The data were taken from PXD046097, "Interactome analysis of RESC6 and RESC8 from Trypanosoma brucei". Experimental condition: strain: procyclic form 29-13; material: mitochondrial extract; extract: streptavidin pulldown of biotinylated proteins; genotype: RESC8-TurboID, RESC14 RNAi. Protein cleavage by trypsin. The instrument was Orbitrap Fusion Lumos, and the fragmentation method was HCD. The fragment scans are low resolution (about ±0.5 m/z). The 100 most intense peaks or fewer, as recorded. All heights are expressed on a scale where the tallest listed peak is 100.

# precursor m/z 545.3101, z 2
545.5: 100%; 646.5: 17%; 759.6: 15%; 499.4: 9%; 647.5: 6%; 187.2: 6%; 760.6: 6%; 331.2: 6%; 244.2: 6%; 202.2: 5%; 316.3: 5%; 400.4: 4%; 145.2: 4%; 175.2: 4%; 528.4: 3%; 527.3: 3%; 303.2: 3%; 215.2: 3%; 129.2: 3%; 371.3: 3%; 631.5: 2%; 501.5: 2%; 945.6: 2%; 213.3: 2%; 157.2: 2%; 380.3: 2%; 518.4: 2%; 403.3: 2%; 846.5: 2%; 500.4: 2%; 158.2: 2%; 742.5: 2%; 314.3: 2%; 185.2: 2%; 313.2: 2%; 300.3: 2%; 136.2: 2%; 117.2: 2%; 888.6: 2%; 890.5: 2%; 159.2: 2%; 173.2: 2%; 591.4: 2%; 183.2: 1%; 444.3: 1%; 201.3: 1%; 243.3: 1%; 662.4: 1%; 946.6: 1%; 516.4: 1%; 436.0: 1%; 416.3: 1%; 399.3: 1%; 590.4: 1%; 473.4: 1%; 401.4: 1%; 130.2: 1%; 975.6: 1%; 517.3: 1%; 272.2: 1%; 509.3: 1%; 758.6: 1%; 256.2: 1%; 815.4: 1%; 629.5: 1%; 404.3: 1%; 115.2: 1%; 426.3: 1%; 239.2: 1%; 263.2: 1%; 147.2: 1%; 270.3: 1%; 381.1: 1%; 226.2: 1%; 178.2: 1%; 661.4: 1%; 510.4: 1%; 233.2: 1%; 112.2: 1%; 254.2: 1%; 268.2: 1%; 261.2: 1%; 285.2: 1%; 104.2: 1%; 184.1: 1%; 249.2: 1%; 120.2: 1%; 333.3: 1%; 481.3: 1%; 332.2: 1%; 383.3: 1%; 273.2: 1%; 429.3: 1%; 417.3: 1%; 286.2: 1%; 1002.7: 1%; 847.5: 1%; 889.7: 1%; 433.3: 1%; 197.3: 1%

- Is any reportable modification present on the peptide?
  None.

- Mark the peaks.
  646.5 [y5] | 759.6 [y6] | 499.4 [y4] | 647.5 [y5 isotope] | 760.6 [y6 isotope] | 331.2 [b4] | 244.2 [y2] | 202.2 [b3] | 400.4 [y3] | 145.2 [b2] | 303.2 [a4] | 129.2 [y1-H2O] | 945.6 [y8] | 380.3 [y6++] | 846.5 [b8] | 500.4 [y4 isotope] | 742.5 [y6-NH3] | 313.2 [b4-H2O] | 117.2 [a2] | 888.6 [y7] | 591.4 [b6] | 444.3 [b5] | 662.4 [a7] | 946.6 [y8 isotope] | 416.3 [a5] | 473.4 [y8++] | 401.4 [y3 isotope] | 629.5 [y5-NH3] | 426.3 [b5-H2O] | 147.2 [y1] | 226.2 [y2-H2O] | 120.2 [imm(F)] | 383.3 [y3-NH3] | 1002.7 [y9] | 847.5 [b8 isotope] | 889.7 [y7 isotope]

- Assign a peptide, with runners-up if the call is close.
  1) SGGELFVRPK (prob. 0.99)

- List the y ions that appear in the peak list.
  y1, y2, y3, y4, y5, y6, y7, y8 and y9.